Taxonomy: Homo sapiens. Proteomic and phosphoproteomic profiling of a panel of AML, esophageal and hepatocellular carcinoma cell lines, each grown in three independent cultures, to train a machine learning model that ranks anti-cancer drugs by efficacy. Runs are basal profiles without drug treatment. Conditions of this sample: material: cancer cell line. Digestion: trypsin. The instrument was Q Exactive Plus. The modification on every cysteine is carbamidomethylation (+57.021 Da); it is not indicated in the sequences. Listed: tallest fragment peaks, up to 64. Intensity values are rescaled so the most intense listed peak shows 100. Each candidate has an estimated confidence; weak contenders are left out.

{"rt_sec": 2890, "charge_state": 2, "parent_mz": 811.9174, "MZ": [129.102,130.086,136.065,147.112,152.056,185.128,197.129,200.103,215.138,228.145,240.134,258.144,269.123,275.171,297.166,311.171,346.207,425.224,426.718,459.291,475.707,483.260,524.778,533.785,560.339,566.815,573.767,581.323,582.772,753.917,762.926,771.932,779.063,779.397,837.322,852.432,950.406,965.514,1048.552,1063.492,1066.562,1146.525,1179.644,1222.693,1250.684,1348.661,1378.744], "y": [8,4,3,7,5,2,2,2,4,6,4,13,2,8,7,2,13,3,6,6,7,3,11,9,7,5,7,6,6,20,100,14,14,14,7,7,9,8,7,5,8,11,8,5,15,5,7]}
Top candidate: RAS(+79.97)QEANLLTLAQK
Probability correct: 99%
Not ruled out: none close
Elemental formula: C65H116N21O25P; Monoisotopic mass: 1621.8189 Da; Mass error: +0.8 ppm; Share of listed intensity explained: 74%; Cleavages seen: 8 of 13; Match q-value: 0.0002; Taxon: Homo sapiens; Stretches of unproven order: R1-A2, S3-N7
Peak annotations:
129.102 → y1-H2O
130.086 → y1-NH3
147.112 → y1
185.128 → LA internal
197.129 → LT-H2O internal
200.103 → AQ internal
215.138 → LT internal
228.145 → b2
258.144 → y2-NH3
275.171 → y2
297.166 → b3-H3PO4
346.207 → y3
425.224 → b4-H3PO4
426.718 → b8-H3PO4 2+
459.291 → y4
475.707 → b8 2+
483.260 → b9-H3PO4 2+
533.785 → b10-H3PO4 2+
560.339 → y5
573.767 → b10-H2O 2+
582.772 → b10 2+
762.926 → p-H3PO4 2+
837.322 → b7
852.432 → b8-H3PO4
950.406 → b8
965.514 → b9-H3PO4
1063.492 → b9
1066.562 → b10-H3PO4
1146.525 → b10-H2O
1179.644 → b11-H3PO4
1250.684 → b12-H3PO4
1348.661 → b12
1378.744 → b13-H3PO4